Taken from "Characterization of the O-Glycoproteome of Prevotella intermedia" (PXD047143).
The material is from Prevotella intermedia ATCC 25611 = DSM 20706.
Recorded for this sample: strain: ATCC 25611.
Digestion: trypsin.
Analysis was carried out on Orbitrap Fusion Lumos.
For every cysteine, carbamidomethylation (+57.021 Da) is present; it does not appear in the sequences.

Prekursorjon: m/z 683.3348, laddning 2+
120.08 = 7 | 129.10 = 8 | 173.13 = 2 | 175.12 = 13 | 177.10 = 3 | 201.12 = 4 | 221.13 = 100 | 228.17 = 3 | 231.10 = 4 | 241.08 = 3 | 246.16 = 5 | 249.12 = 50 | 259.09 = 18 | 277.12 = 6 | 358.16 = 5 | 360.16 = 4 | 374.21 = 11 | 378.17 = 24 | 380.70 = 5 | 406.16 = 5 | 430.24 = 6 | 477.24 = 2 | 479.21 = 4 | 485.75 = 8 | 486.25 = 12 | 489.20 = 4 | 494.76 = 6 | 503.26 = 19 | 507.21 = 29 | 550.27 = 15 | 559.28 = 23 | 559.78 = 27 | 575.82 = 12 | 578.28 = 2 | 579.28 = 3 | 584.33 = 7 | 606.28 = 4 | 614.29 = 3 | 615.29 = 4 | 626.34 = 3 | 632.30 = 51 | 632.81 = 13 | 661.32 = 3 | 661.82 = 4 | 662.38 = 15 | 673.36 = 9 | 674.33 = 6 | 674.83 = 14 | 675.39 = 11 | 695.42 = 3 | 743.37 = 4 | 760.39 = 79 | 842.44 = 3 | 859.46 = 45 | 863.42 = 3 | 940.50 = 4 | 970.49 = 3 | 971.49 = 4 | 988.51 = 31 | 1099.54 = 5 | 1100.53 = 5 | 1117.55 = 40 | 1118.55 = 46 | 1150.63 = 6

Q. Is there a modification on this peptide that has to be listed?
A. None to report.

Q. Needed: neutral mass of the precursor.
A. Result 1364.655 Da; calc: (m/z − 1.00728) × 2.

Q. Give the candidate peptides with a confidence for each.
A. TFEEVKEEQAR
Match confidence: 99%

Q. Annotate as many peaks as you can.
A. 120.08 imm. F, 175.12 y1, 221.13 a2, 228.17 internal VK, 231.10 internal EE-CO, 241.08 internal EE-H2O, 246.16 y2, 249.12 b2, 259.09 internal EE, 277.12 internal FE, 358.16 internal EEV, 360.16 b3-H2O, 374.21 y3, 378.17 b3, 380.70 y6++, 406.16 internal FEE, 430.24 y7++, 479.21 a4, 485.75 y8-H2O++, 486.25 internal EEVK, 489.20 b4-H2O, 494.76 y8++, 503.26 y4, 507.21 b4, 550.27 y9-H2O++, 559.28 y9++, 559.78 y9++ 13C, 578.28 a5, 606.28 b5, 614.29 y5-H2O, 632.30 y5, 632.81 y10++, 674.33 p-H2O++, 743.37 y6-NH3, 760.39 y6, 842.44 y7-NH3, 859.46 y7, 863.42 b7, 970.49 y8-H2O, 988.51 y8, 1099.54 y9-H2O, 1100.53 y9-H2O 13C, 1117.55 y9, 1118.55 y9 13C

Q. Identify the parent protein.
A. Small ribosomal subunit protein bS1 (hbp, Q8VUE2), residues 539 to 549; number of other genes with the same peptide: 3.

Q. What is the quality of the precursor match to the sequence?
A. The m/z calculates to 683.3359, so the error is -1.6 ppm.